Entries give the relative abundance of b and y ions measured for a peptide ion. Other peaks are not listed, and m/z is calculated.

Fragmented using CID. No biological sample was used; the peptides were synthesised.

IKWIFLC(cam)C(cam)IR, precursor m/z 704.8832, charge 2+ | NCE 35
242.186 13 b2
288.203 4 y2
344.713 2 b5^2+
361.178 2 y5^2+
401.255 2 b6^2+
428.266 26 b3
434.712 3 y6^2+
448.234 6 y3
541.350 19 b4
561.285 15 b8^2+
584.294 8 y8^2+
608.264 30 y4
617.827 6 b9^2+
648.341 28 y9^2+
688.418 29 b5
721.348 26 y5
801.502 17 b6
868.417 69 y6
961.533 4 b7
981.501 42 y7
1121.563 6 b8
1167.580 100 y8
1234.647 9 b9

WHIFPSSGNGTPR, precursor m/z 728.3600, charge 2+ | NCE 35
272.172 2 y2
324.146 55 b2
436.715 1 y9^2+
437.230 59 b3
584.298 28 b4
601.305 3 y6
635.320 21 y12^2+
681.351 2 b5
688.337 3 y7
775.369 4 y8
855.415 3 b7
872.422 100 y9
1019.490 96 y10
1026.479 1 b9
1132.575 74 y11
1184.548 2 b11

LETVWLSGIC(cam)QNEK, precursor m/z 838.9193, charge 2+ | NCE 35
243.134 1 b2
276.155 1 y2
344.182 5 b3
390.198 7 y3
443.250 7 b4
518.257 7 y4
524.758 7 y9^2+
617.798 7 y10^2+
629.329 14 b5
667.332 3 y11^2+
678.288 66 y5
717.856 12 y12^2+
742.413 26 b6
782.377 2 y13^2+
791.372 14 y6
829.445 45 b7
848.393 53 y7
886.467 7 b8
935.425 100 y8
999.551 25 b9
1048.509 53 y9
1159.582 7 b10
1234.589 64 y10
1287.640 6 b11
1333.657 6 y11
1401.683 4 b12
1434.705 5 y12
1530.726 7 b13

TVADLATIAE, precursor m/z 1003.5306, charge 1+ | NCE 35
500.271 5 b5
571.309 9 b6
672.356 18 b7
732.377 2 y7
785.440 100 b8
803.415 5 y8
856.477 36 b9

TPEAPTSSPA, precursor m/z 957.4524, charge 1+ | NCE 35
328.150 1 b3
399.187 4 b4
496.240 4 b5
559.272 74 y6
597.288 11 b6
630.309 29 y7
684.320 15 b7
759.352 3 y8
771.352 100 b8
856.405 4 y9
868.405 4 b9

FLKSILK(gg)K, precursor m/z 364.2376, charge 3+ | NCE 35
147.113 8 y1
195.129 2 y2^2+
238.647 2 b4^2+
251.671 27 y3^2+
261.160 17 b2
295.189 7 b5^2+
308.213 2 y4^2+
351.731 21 b6^2+
389.255 100 b3
415.777 58 y6^2+
472.800 39 b7^2+
476.287 5 b4
502.335 50 y3
589.371 31 b5
615.419 1 y4
702.455 8 b6
830.546 2 y6

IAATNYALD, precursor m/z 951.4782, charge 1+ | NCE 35
471.256 6 b5
481.229 2 y4
595.272 3 y5
634.320 25 b6
696.320 7 y6
705.357 45 b7
767.357 11 y7
818.441 100 b8
838.394 5 y8

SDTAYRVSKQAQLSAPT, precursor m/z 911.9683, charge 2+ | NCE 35
288.155 2 y3
375.187 2 y4
488.271 3 y5
538.214 3 b5
565.314 1 y11^2+
568.788 2 b10^2+
604.307 4 b11^2+
616.330 5 y6
643.365 3 y12^2+
668.336 9 b12^2+
687.367 3 y7
694.315 33 b6
724.878 23 b13^2+
760.415 8 y14^2+
768.394 10 b14^2+
793.384 37 b7
803.913 100 b15^2+
810.939 70 y15^2+
815.426 6 y8
852.439 8 b16^2+
880.416 53 b8
943.521 5 y9
1008.511 29 b9
1030.553 6 y10
1129.621 3 y11
1136.569 20 b10
1207.607 21 b11
1285.722 3 y12
1335.665 18 b12
1448.786 8 y13
1535.781 6 b14
1606.818 21 b15

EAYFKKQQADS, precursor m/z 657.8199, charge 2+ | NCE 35
201.087 2 b2
320.160 3 b5^2+
364.150 4 b3
420.173 2 y4
476.248 3 y8^2+
511.219 3 b4
512.267 2 b8^2+
547.785 6 b9^2+
548.231 4 y5
557.780 34 y9^2+
593.299 26 y10^2+
605.299 100 b10^2+
639.314 17 b5
676.326 16 y6
767.409 3 b6
804.421 15 y7
895.467 2 b7
951.489 17 y8
1023.526 2 b8
1114.553 3 y9

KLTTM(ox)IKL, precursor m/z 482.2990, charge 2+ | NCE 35
242.186 21 b2
260.197 17 y2
260.662 2 y4^2+
343.234 7 b3
373.281 7 y3
416.752 21 b7^2+
444.282 5 b4
520.316 2 y4
591.317 14 b5
621.364 12 y5
704.401 100 b6
722.412 79 y6
832.496 17 b7
835.496 67 y7

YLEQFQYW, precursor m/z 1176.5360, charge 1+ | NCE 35
406.197 4 b3
496.219 2 y3
534.256 6 b4
643.287 11 y4
681.324 15 b5
771.346 5 y5
809.383 40 b6
900.389 8 y6
972.446 100 b7

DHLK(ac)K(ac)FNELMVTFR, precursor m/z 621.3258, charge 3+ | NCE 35
261.655 2 y4^2+
322.187 12 y2
327.176 5 y5^2+
353.698 4 b5^2+
366.177 2 b3
383.718 4 y6^2+
423.235 41 y3
427.232 7 b6^2+
448.239 2 y7^2+
484.253 17 b7^2+
505.260 8 y8^2+
522.303 72 y4
536.283 7 b4
548.775 70 b8^2+
578.795 9 y9^2+
605.317 100 b9^2+
653.344 80 y5
663.847 5 y10^2+
670.837 44 b10^2+
706.388 13 b5
720.371 34 b11^2+
748.900 1 y11^2+
766.428 33 y6
770.895 22 b12^2+
805.442 2 y12^2+
844.429 4 b13^2+
853.457 9 b6
873.972 1 y13^2+
895.471 7 y7
967.500 4 b7
1009.514 5 y8
1096.542 11 b8
1209.626 4 b9

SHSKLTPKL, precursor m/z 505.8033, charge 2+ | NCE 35
225.098 28 b2
260.197 3 y2
312.130 5 b3
357.250 19 y3
376.208 4 b7^2+
440.225 100 b4
458.297 6 y4
462.287 6 y8^2+
553.309 7 b5
571.381 3 y5
654.357 19 b6
699.476 8 y6
751.410 3 b7
786.508 32 y7
879.505 5 b8